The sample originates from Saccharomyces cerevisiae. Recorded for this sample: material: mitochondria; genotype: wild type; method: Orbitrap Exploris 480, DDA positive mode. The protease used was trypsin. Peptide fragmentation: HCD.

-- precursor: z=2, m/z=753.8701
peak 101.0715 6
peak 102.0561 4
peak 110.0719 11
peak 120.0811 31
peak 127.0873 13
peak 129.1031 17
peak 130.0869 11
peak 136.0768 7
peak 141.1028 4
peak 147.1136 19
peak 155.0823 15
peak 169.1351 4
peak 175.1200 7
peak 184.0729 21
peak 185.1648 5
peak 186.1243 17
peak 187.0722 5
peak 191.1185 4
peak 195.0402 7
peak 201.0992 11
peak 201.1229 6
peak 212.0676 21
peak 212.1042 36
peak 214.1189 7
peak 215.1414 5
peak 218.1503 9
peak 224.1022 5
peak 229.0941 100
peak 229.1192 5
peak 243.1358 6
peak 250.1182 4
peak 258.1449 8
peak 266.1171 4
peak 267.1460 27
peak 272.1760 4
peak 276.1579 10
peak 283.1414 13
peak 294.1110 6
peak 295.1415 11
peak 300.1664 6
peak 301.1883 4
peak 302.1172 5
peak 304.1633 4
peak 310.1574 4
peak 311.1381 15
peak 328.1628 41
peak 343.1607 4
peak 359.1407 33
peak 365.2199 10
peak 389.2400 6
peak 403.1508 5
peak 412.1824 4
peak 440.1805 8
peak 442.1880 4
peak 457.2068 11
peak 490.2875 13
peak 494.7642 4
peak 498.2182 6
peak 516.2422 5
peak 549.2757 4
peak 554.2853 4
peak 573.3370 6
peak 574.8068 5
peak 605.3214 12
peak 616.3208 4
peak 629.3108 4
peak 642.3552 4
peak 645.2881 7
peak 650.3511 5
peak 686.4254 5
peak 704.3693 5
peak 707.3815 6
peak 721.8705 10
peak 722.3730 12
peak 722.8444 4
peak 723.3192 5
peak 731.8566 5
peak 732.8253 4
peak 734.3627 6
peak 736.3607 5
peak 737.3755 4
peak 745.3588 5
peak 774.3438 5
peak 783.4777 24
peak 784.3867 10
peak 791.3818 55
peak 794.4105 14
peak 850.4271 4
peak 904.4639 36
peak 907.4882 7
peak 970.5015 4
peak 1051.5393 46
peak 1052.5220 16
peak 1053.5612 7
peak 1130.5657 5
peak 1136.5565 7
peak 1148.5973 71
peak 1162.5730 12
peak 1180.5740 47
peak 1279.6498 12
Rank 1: GPGM[+15.9949]PGSLSGGLDFAK - 0.99
Chemical formula: C65H103N17O22S; Share of listed intensity explained: 34%; Backbone bonds with an ion: 11 of 15; Protein's organism: Saccharomyces cerevisiae; Measured neutral mass: 1505.726 Da; Residues whose order the peaks leave open: G1-P2, G6-S7, G11-D13
Assignments:
mz,ion
120.08,Imm-F
127.09,a2
129.10,y1-H2O
130.09,y1-NH3
147.11,y1
155.08,b2
201.12,y2-NH3
212.10,b3
218.15,y2
258.14,int GSL
295.14,b4-CH4SO
302.12,int PGM[+15.9949]
343.16,int GGLD
359.14,b4
365.22,y3
574.81,y12^2
650.35,y6
707.38,y7
721.87,precursor-CH4SO^2
722.37,precursor-CH4SO^2 M+1
745.36,precursor-NH3^2
794.41,y8
907.49,y9
1051.54,y11
1148.60,y12
Probably co-isolated: NNVEFLGEDTIEK, 2+, precursor 754.37. Ions: b2 229.09, y2 276.16, b3 328.16, y3 389.24, b4 457.21, y4 490.29, y5 605.32, y6 734.36, y7 791.38, y8 904.46, y10 1180.57, y11 1279.65